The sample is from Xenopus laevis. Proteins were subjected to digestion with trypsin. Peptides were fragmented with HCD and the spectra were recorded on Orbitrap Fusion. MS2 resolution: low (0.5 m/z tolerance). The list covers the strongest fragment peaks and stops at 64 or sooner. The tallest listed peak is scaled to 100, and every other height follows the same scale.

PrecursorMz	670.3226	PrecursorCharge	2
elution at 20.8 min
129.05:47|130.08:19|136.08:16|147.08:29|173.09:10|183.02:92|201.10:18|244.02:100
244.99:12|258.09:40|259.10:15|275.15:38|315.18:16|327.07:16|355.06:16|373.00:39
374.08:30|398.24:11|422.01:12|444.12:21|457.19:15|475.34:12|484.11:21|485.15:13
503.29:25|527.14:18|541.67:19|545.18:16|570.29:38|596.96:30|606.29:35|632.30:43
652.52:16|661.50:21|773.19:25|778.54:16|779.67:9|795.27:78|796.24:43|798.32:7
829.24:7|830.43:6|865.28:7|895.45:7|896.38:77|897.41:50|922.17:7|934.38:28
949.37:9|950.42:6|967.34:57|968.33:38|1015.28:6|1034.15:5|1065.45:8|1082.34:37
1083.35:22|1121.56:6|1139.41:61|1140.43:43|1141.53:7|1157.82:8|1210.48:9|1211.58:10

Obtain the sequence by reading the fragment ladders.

For the precursor at m/z 670.3226 in charge state 2+, the neutral mass is 1338.631 Da.

From the C-terminus, the y series, with water plus one proton (19.018) as its origin:
y1 147.08: +128.06 = K/Q
y2 275.15: +128.07 = K/Q
y4 503.29: +228.14 = possibly D + L/I, or E + V, or M + P, or N + N
y5 632.30: +129.01 = E
y6 795.27: +162.97 = Y
y7 896.38: +101.11 = T
y8 967.34: +70.96 = A
y9 1082.34: +115.00 = D
y10 1139.41: +57.07 = G
y11 1210.48: +71.07 = A
The whole peptide (MH+) lies 129.16 above the last y ion, matching a gap consistent with E

The b series goes from the N-terminus, and its starting value is a proton (1.007):
b2 201.10: +200.09 = possibly A + E, or C + P, or L/I + S, or T + V
b3 258.09: +56.99 = G
b4 373.00: +114.91 = D
b5 444.12: +71.12 = A
b6 545.18: +101.06 = T

These steps get as far as [129.16 Da]AGDATYE[228.14 Da](K/Q)(K/Q), leaving the gaps open.

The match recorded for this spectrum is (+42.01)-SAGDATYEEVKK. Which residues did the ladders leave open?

129.16: (+42.01)-S, 129.043 by calculation
228.14: EV, 228.111 by calculation
The whole peptide comes to 1338.630 Da, against 1338.631 measured.

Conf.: 0.99
Peak annotations:
y1-H2O 129.05
immonium Y 136.08
y1 147.08
a2 173.09
b2-H2O 183.02
b2 201.10
b3 258.09
y2 275.15
b4-H2O 355.06
b4 373.00
y6++ 398.24
b5 444.12
y8-H2O++ 475.34
y8++ 484.11
y4 503.29
b6-H2O 527.14
y9++ 541.67
b6 545.18
y10++ 570.29
y11++ 606.29
y5 632.30
p-H2O++ 661.50
y6 795.27
y6 isotope 796.24
y7 896.38
y7 isotope 897.41
y8-H2O 949.37
y8 967.34
y8 isotope 968.33
y9 1082.34
y9 isotope 1083.35
y10-H2O 1121.56
y10 1139.41
y10 isotope 1140.43
y11 1210.48